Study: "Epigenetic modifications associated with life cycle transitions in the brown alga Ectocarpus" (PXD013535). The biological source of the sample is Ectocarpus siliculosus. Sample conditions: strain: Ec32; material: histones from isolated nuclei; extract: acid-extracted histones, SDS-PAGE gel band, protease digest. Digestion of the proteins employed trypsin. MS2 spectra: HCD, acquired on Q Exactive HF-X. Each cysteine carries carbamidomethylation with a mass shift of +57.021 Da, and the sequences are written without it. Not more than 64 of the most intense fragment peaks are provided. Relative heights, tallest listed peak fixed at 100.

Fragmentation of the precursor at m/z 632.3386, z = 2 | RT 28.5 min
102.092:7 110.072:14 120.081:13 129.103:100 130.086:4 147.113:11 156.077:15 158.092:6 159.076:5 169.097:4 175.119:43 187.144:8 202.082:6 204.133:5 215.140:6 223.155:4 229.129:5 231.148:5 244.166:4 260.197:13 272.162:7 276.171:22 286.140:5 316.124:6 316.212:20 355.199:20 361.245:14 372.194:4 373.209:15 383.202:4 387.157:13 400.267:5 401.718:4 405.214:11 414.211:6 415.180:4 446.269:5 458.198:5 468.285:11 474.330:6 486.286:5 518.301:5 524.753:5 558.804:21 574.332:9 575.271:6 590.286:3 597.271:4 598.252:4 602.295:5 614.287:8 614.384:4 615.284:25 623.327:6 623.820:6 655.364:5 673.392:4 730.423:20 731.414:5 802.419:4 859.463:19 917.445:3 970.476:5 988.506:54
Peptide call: FKEEGVQATVR
Estimated confidence: 99%
Mods: none
Calculated monoisotopic mass: 1262.6619 Da
Mass error: +0.6 ppm
Matched intensity: 35%
Bonds covered: 7 of 10
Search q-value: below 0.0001
Protein match: isoleucine--tRNA ligase (ILERS, D7FTL9)
Taxon: Ectocarpus siliculosus
Labelled peaks: 120.081 (imm F); 158.092 (y1-NH3); 175.119 (y1); 272.162 (internal-ATV); 276.171 (b2); 286.140 (internal-EGV); 405.214 (b3); 415.180 (internal-EEGV); 446.269 (y4); 558.804 (y10²⁺); 574.332 (y5); 623.820 (parent-NH3²⁺); 730.423 (y7); 859.463 (y8); 988.506 (y9)